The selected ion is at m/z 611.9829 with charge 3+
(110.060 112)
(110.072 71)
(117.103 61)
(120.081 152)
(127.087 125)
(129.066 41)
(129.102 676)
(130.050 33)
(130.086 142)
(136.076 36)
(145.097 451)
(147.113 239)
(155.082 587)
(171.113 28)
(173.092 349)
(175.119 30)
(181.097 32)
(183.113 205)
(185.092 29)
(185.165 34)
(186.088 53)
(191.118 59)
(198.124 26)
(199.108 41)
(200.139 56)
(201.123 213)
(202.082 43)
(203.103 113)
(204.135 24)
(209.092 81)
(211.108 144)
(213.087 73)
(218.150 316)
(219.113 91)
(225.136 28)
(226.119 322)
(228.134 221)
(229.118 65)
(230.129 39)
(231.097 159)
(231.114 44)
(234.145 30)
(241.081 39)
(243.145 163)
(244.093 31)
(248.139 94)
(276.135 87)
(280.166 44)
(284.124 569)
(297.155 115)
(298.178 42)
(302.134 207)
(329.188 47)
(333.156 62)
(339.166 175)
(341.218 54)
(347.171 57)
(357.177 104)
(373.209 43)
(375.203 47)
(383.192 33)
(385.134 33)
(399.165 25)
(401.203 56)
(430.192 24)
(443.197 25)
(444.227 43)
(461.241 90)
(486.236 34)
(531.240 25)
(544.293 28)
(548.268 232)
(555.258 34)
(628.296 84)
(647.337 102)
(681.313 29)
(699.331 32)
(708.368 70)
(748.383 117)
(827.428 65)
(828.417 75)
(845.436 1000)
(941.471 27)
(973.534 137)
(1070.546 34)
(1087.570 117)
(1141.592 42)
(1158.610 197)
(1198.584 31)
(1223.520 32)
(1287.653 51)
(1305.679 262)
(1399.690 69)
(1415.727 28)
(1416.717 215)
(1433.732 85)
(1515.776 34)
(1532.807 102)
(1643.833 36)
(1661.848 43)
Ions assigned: 147.113 = y1, 218.150 = y2, 548.268 = y5, 647.337 = y6, 748.383 = y7, 845.436 = y8, 973.534 = y9, 1087.570 = y10, 544.293 = y10++, 1158.610 = y11, 1305.679 = y12, 1433.732 = y13, 1532.807 = y14, 1661.848 = y15, 173.092 = b2, 302.134 = b3, 401.203 = b4, 129.102 = y1-H2O, 130.086 = y1-NH3, 200.139 = y2-H2O, 201.123 = y2-NH3, 531.240 = y5-NH3, 827.428 = y8-H2O, 828.417 = y8-NH3, 1070.546 = y10-NH3, 1141.592 = y11-NH3, 1415.727 = y13-H2O, 1416.717 = y13-NH3, 708.368 = y13-H2O++, 1515.776 = y14-NH3, 1643.833 = y15-H2O, 155.082 = b2-H2O, 284.124 = b3-H2O, 383.192 = b4-H2O, 145.097 = a2, 373.209 = a4, 171.113 = internal PT-CO, 181.097 = internal PT-H2O, 186.088 = internal AN, 191.118 = internal FA-CO, 199.108 = internal PT, 202.082 = internal SN, 203.103 = internal TE-CO, 211.108 = internal EV-H2O, 213.087 = internal TE-H2O, 219.113 = internal FA, 228.134 = internal VQ, 229.118 = internal EV, 231.097 = internal TE, 243.145 = internal NK, 244.093 = internal NE, 248.139 = internal QF-CO, 276.135 = internal QF, 280.166 = internal PTV-H2O, 298.178 = internal PTV, 333.156 = internal FAN, 339.166 = internal EVQ-H2O, 347.171 = internal QFA, 357.177 = internal EVQ, 375.203 = internal VQF, 430.192 = internal VSNE, 628.296 = internal PTVSNE, 120.081 = Imm-F
Peptide candidates:
1) ATEVQFANKPTVSNEAK 0.99
Molecular formula: C79H128N22O28
Monoisotopic mass: 1832.9268 Da
Bonds covered: 13 of 16
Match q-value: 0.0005

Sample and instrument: Species in the dataset: Spodoptera frugiperda and Trichoplusia ni. Digestion protease: trypsin. The peak lists were processed by MaxQuant, which moves fragments of known charge to their 1+ m/z.